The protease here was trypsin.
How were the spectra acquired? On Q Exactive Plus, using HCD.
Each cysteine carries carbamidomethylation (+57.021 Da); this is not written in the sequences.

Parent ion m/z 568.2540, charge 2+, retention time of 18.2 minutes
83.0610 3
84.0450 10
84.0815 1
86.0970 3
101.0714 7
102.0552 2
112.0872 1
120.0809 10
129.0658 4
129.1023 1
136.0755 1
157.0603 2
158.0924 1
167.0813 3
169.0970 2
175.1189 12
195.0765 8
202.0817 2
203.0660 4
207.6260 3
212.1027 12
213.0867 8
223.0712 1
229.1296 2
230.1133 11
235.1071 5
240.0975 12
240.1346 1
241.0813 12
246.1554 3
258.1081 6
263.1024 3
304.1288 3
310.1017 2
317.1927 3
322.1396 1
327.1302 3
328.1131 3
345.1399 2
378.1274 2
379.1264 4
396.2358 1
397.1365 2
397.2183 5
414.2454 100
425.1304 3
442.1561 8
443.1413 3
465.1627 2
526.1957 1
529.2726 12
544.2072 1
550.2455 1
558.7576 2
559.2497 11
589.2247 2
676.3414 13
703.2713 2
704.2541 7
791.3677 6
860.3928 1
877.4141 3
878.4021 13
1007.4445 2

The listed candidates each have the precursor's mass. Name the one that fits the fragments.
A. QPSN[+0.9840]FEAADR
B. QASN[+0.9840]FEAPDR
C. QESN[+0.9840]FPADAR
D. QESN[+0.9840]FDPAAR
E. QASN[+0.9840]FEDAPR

D fits best. Matched b and y ion counts: 2 for A, 2 for B, 9 for C, 11 for D and 2 for E.

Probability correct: 99%
Fragment assignments: 414.25 (y4); 878.40 (y8); 676.34 (y6); 175.12 (y1); 241.08 (b2-NH3); 240.10 (b2-H2O); 529.27 (y5); 230.11 (a2); 559.25 (p-H2O^2); 84.05 (immonium E-H2O); 120.08 (immonium F); 213.09 (internal DP); 442.16 (b4-H2O); 101.07 (a1); 704.25 (b6-H2O); 258.11 (b2); 791.37 (y7); 235.11 (internal N[+0.9840]F-CO); 397.22 (y4-NH3); 203.07 (internal SN[+0.9840]); 246.16 (y2); 328.11 (b3-NH3); 327.13 (b3-H2O); 443.14 (b4-NH3); 263.10 (internal N[+0.9840]F); 317.19 (y3); 345.14 (b3); 102.06 (immonium E); 378.13 (internal N[+0.9840]FD); 169.10 (internal PA); 465.16 (internal SN[+0.9840]FD); 589.22 (b5-H2O); 229.13 (y2-NH3); 1007.44 (y9); 158.09 (y1-NH3); 240.13 (internal PAA); 112.09 (immonium R-NH3); 396.24 (y4-H2O); 860.39 (y8-H2O)